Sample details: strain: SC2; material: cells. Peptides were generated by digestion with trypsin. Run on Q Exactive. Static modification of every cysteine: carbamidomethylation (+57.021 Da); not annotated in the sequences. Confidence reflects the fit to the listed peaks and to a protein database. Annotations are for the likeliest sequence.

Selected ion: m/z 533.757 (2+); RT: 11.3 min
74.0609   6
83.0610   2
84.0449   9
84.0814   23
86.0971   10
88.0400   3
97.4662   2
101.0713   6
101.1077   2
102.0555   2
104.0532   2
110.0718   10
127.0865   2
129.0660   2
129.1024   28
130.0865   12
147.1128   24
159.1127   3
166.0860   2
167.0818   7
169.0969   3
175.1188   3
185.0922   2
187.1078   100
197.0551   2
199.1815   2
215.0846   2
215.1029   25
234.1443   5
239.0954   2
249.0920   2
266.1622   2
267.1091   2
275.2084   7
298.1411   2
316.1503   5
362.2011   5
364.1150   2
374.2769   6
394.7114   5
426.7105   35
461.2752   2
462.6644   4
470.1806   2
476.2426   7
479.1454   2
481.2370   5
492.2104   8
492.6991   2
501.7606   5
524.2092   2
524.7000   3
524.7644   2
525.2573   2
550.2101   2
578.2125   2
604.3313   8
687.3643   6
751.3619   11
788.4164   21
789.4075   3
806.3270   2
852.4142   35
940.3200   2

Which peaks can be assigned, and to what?
| m/z | ion |
|---|---|
| 147.11 | y1 +K |
| 275.21 | y2 +K |
| 374.28 | y3 +V |
| 604.33 | y5 +DD |
| 751.36 | y6 +M(ox) |
| 852.41 | y7 +T |
| 426.71 | y7(2+) |
| 476.24 | y8(2+) +V |
| 215.10 | b2 +DV |
| 316.15 | b3 +T |
| 578.21 | b5 +M(ox)D |
| 129.10 | y1-H2O |
| 130.09 | y1-NH3 |
| 687.36 | y6-CH4SO |
| 788.42 | y7-CH4SO |
| 394.71 | y7-CH4SO(2+) |
| 298.14 | b3-H2O |
| 88.04 | a1 |
| 187.11 | a2 |
| 501.76 | parent-CH4SO(2+) |
| 249.09 | int(TM(ox)) |
| 364.12 | int(TM(ox)D) |
| 479.15 | int(TM(ox)DD) |
| 74.06 | immonium T |
| 84.08 | immonium K-NH3 |
| 101.11 | immonium K |
| 104.05 | immonium M |

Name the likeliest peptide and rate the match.
#1 DVTM(ox)DDVKK [0.99]

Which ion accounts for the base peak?
That's a2 at m/z 187.1078, in other words the first 2 residues (DV), charge 1+, minus CO.

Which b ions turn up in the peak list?
b2, b3 and b5.

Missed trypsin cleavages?
1, on the C-terminal side of K8.

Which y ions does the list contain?
y1, y2, y3, y5, y6, y7 and y8.